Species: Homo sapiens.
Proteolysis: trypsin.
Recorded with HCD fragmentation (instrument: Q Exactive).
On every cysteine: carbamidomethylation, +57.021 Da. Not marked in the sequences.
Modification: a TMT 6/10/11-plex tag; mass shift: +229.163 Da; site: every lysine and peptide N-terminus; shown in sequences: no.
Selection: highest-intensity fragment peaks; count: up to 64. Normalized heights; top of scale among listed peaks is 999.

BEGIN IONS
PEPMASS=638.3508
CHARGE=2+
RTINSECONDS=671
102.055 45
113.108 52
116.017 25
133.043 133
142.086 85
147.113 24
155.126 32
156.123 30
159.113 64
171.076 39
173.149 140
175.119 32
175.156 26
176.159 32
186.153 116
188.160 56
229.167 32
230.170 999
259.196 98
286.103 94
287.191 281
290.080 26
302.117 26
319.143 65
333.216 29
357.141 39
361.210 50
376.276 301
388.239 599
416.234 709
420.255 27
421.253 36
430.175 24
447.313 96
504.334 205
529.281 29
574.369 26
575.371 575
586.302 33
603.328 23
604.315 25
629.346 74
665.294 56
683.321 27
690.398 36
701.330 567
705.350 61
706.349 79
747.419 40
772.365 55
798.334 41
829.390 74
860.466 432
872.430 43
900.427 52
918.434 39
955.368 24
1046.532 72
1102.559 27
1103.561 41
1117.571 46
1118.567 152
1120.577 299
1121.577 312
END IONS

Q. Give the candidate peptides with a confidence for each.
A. GEP(ox)GDAGAK (90%)

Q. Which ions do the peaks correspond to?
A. 230.170 [whole tag], 416.234 [b2], 388.239 [a2], 575.371 [y4], 701.330 [b5], 860.466 [y7], 376.276 [y1], 287.191 [b1], 504.334 [y3], 259.196 [a1], 447.313 [y2], 286.103 [internal P(ox)GD], 829.390 [b7], 629.346 [precursor-H2O^2+], 772.365 [b6], 900.427 [b8], 102.055 [immonium E], 872.430 [a8], 747.419 [y6], 357.141 [internal P(ox)GDA], 171.076 [internal P(ox)G], 690.398 [y5], 586.302 [b4], 529.281 [b3], 683.321 [b5-H2O]

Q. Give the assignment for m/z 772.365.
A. m/z 772.365 corresponds to b6, i.e. the first 6 residues (GEPGDA), charge 1+.